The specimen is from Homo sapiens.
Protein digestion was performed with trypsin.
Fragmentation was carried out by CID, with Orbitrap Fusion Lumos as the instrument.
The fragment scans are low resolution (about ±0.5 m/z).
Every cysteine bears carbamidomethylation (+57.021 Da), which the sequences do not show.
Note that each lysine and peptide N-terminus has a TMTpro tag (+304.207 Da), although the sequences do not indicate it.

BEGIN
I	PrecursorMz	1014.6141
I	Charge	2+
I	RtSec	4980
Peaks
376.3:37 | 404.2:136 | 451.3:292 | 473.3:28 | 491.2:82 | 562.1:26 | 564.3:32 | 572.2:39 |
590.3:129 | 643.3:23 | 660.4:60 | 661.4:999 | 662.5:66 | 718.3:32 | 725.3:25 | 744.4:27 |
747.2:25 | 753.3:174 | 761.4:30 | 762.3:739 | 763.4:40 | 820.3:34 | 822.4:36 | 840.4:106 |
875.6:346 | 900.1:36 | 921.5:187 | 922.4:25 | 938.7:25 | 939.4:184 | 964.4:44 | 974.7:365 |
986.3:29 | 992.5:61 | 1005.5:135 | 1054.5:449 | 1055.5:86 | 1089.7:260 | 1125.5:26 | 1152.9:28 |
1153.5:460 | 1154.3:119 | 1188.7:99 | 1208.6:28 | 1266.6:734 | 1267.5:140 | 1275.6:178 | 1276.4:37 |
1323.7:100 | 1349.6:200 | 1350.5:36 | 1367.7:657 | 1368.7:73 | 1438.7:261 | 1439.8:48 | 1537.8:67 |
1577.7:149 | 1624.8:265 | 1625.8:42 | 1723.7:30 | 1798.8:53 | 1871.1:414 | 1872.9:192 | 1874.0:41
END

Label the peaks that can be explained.
451.3 (y1 +K) | 564.3 (y2 +L) | 661.4 (y3 +P) | 762.3 (y4 +T) | 875.6 (y5 +I) | 974.7 (y6 +V) | 1089.7 (y7 +D) | 1188.7 (y8 +V) | 1275.6 (y9 +S) | 1438.7 (y10 +Y) | 1537.8 (y11 +V) | 1624.8 (y12 +S) | 404.2 (b1 +V) | 491.2 (b2 +S) | 590.3 (b3 +V) | 753.3 (b4 +Y) | 840.4 (b5 +S) | 939.4 (b6 +V) | 1054.5 (b7 +D) | 1153.5 (b8 +V) | 1266.6 (b9 +I) | 1367.7 (b10 +T) | 1577.7 (b12 +PL) | 643.3 (y3-H2O) | 744.4 (y4-H2O) | 473.3 (b2-H2O) | 572.2 (b3-H2O) | 822.4 (b5-H2O) | 921.5 (b6-H2O) | 1349.6 (b10-H2O) | 376.3 (a1) | 725.3 (a4) | 1125.5 (a8) | 1005.5 (p-H2O^2) | 662.5 (y3 isotope) | 763.4 (y4 isotope) | 922.4 (b6-H2O isotope) | 1055.5 (b7 isotope) | 1267.5 (b9 isotope) | 1276.4 (y9 isotope) | 1350.5 (b10-H2O isotope) | 1368.7 (b10 isotope) | 1439.8 (y10 isotope) | 1625.8 (y12 isotope)

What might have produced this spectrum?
{"VSVYSVDVITPLK": "very high"}

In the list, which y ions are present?
y1, y2, y3, y4, y5, y6, y7, y8, y9, y10, y11 and y12.